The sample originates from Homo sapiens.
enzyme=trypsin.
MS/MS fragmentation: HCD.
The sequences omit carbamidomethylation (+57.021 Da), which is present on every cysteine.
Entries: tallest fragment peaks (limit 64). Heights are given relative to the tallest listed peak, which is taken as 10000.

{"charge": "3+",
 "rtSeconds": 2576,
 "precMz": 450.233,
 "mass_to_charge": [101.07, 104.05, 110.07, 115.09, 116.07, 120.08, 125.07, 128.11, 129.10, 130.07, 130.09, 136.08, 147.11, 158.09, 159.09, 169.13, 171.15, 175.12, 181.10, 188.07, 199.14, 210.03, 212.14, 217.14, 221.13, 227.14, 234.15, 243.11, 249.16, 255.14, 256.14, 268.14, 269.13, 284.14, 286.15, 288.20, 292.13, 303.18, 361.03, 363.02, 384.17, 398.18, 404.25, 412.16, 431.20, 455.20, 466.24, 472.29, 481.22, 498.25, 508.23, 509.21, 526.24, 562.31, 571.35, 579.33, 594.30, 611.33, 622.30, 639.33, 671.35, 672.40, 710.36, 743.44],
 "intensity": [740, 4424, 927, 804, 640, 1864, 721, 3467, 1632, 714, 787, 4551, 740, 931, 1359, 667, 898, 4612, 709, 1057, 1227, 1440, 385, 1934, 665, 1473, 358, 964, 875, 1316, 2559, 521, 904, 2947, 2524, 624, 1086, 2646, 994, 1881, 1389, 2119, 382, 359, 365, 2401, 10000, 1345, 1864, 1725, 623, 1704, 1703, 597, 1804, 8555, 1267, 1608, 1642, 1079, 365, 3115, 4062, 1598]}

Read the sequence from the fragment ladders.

Since the precursor at m/z 450.233 has charge 3+, its neutral mass is 1347.677 Da.

Start at 19.018 (water plus a proton) and follow the y series from the C-terminus:
y1 175.12: +156.10 = R
y2 303.18: +128.06 = Q
y3 466.24: +163.06 = Y
y4 579.33: +113.09 = L/I
y5 710.36: +131.03 = M
Between the last y ion and the whole peptide (MH+): 638.32 = a gap (residues unknown)

For the b series, read from the N-terminus and start from a proton (1.007):
b2 284.14: +283.13 = a gap that fits P + W (order open)
b3 398.18: +114.04 = N
b4 455.20: +57.02 = G
b5 526.24: +71.04 = A
b6 639.33: +113.09 = L/I

Together the steps give <gap 283.13>NGALMLYQR, with each open stretch written as its mass. Read L as L or I.

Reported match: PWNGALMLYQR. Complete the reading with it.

PW weighs 283.132, for the gap of 283.13.
Peptide mass: 1347.676 Da (calculated).

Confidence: 99%
Assignments:
  101.07 immonium Q
  104.05 immonium M
  136.08 immonium Y
  158.09 y1-NH3
  159.09 immonium W
  175.12 y1
  243.11 int NGA
  256.14 a2
  284.14 b2
  286.15 y2-NH3
  292.13 int YQ
  303.18 y2
  398.18 b3
  455.20 b4
  466.24 y3
  498.25 a5
  508.23 b5-H2O
  509.21 b5-NH3
  526.24 b5
  579.33 y4
  611.33 a6
  622.30 b6-NH3
  639.33 b6
  710.36 y5